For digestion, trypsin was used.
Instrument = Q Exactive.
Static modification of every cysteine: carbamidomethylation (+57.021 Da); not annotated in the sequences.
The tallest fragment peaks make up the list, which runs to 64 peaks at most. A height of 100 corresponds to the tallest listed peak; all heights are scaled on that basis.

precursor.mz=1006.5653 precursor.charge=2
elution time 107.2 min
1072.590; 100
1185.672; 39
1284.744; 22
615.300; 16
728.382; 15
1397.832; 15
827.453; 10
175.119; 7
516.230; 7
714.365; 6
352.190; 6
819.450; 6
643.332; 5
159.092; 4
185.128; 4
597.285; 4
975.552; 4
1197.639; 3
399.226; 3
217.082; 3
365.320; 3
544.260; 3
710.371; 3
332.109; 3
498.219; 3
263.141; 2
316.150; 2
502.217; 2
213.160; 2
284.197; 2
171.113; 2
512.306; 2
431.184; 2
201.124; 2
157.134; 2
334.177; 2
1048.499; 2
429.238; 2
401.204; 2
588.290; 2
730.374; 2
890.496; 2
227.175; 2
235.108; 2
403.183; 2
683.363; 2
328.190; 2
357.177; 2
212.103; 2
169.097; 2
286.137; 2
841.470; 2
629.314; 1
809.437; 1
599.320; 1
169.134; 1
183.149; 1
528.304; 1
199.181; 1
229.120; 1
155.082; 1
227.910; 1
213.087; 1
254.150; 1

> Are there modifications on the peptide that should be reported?
None.

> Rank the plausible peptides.
1. ALDTDVLVLPGVGAFGAAVAR (confidence 99%)

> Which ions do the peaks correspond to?
y1 (175.119), y9 (819.450), y12 (1072.590), y13 (1185.672), y14 (1284.744), y15 (1397.832), b2 (185.128), b4 (401.204), b5 (516.230), b6 (615.300), b7 (728.382), b8 (827.453), b5-H2O (498.219), b6-H2O (597.285), b7-H2O (710.371), b8-H2O (809.437), a2 (157.134), int(PG) (155.082), int(AV) (171.113), int(LD-CO) (201.124), int(VL) (213.160), int(DT) (217.082), int(LD) (229.120), int(PGV) (254.150), int(TDV) (316.150), int(DVL) (328.190), int(DTD) (332.109), int(TDVL) (429.238)

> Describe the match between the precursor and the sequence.
That is an error of +2.9 ppm, since the calculated m/z is 1006.5624.

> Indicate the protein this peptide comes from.
Imidazole glycerol phosphate synthase subunit HisH (hisH, Q1D4M1), residues 37 to 57.